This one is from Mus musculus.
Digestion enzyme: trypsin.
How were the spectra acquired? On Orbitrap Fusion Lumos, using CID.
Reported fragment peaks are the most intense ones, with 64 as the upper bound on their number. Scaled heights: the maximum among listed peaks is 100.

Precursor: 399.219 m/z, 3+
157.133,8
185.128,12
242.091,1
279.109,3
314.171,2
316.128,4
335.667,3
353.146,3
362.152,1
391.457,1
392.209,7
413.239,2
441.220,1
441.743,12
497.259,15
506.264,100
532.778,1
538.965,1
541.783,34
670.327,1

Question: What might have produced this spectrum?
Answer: LAEVLTQEHR
Reliability: near certain, 99%

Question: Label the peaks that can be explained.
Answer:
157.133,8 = a2
185.128,12 = b2
242.091,1 = n/a
279.109,3 = n/a
314.171,2 = b3
316.128,4 = n/a
335.667,3 = y5^2
353.146,3 = n/a
362.152,1 = n/a
391.457,1 = n/a
392.209,7 = y6^2
413.239,2 = b4
441.220,1 = y3
441.743,12 = y7^2
497.259,15 = y8-H2O^2
506.264,100 = y8^2
532.778,1 = y9-H2O^2
538.965,1 = n/a
541.783,34 = y9^2
670.327,1 = y5

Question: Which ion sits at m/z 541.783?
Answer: What appears at m/z 541.783 is y9^2, namely the last 9 residues (AEVLTQEHR), charge 2+.

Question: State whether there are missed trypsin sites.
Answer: There are none.